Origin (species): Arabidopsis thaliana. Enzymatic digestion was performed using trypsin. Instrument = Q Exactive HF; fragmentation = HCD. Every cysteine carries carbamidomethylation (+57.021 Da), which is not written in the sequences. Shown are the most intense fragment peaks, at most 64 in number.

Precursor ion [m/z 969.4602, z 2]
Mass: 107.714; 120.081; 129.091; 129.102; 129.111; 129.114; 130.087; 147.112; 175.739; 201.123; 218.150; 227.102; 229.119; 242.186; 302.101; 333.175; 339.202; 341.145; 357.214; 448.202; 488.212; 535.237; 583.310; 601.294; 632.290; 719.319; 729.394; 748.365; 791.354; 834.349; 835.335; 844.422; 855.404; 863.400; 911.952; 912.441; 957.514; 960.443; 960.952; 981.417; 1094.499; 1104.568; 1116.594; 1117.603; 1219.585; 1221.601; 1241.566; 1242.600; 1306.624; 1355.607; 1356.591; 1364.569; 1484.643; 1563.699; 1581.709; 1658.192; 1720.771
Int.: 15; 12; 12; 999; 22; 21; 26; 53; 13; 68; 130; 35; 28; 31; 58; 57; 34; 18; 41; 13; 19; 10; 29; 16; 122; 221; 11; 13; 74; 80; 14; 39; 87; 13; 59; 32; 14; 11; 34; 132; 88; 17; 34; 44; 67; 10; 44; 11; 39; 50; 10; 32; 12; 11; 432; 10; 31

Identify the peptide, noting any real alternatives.
DLKPENFLFDSPSDDAK (prob. 99%)

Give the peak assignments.
y1 = 147.112 | y2 = 218.150 | y3 = 333.175 | y4 = 448.202 | y5 = 535.237 | y6 = 632.290 | y7 = 719.319 | y8 = 834.349 | y9 = 981.417 | y10 = 1094.499 | y11 = 1241.566 | y12 = 1355.607 | y13 = 1484.643 | y14 = 1581.709 | y14^2+ = 791.354 | y15^2+ = 855.404 | y16^2+ = 911.952 | b2 = 229.119 | b3 = 357.214 | b5 = 583.310 | b7 = 844.422 | b8 = 957.514 | b9 = 1104.568 | b10 = 1219.585 | b11 = 1306.624 | b15 = 1720.771 | y1-18 = 129.102 | y1-17 = 130.087 | y14-18 = 1563.699 | b3-18 = 339.202 | b10-18^2+ = 601.294 | a2 = 201.123 | prec-18^2+ = 960.443 | prec-17^2+ = 960.952 | int. PE = 227.102 | int. LK = 242.186 | int. DDA = 302.101 | int. PEN = 341.145 | int. PENF = 488.212 | int. PENFLF = 748.365 | imm F = 120.081